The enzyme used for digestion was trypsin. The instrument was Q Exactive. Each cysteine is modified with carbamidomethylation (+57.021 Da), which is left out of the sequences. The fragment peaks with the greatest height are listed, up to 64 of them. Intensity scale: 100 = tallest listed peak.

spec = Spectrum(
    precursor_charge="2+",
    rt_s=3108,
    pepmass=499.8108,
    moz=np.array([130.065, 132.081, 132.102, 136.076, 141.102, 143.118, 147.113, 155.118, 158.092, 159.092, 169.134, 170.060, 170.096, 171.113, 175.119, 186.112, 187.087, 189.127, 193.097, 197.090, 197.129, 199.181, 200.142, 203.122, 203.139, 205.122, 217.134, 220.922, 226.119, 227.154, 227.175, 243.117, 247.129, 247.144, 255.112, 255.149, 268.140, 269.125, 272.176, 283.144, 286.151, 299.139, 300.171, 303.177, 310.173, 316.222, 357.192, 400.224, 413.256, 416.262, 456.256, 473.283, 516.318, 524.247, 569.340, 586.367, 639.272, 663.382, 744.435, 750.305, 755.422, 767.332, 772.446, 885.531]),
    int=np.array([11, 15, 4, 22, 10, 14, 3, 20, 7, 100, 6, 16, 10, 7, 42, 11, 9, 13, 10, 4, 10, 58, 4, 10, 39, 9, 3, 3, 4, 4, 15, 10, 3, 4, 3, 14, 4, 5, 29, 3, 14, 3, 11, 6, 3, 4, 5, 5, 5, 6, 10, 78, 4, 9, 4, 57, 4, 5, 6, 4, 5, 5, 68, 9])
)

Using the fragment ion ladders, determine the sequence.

For precursor m/z 499.8108 and charge 2+: neutral mass 997.607 Da.

Series: y; read from: C-terminus; start: water plus a proton (19.018):
y1 175.119: +156.101 = R
y2 303.177: +128.058 = Q
y3 416.262: +113.085 = L/I
y4 473.283: +57.021 = G
y5 586.367: +113.084 = L/I
y6 772.446: +186.079 = W
y7 885.531: +113.085 = L/I
From the end of the y ladder to the whole peptide (MH+): 113.08 = L/I

b ladder as read from the N-terminus, with a proton (1.007) as the base:
b2 227.175: +226.168 = perhaps L/I + L/I
b3 413.256: +186.081 = W

Spectrum assigned to LLWIGLQR (calc. 997.607 Da). The ladders do not distinguish L from I.

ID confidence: 99%
Fragment ions:
143.118,internal-IG-CO
158.092,y1-NH3
159.092,imm W
171.113,internal-IG
175.119,y1
199.181,a2
227.175,b2
272.176,internal-LW-CO
286.151,y2-NH3
300.171,internal-LW
303.177,y2
357.192,internal-WIG
413.256,b3
416.262,y3
456.256,y4-NH3
473.283,y4
569.340,y5-NH3
586.367,y5
755.422,y6-NH3
772.446,y6
885.531,y7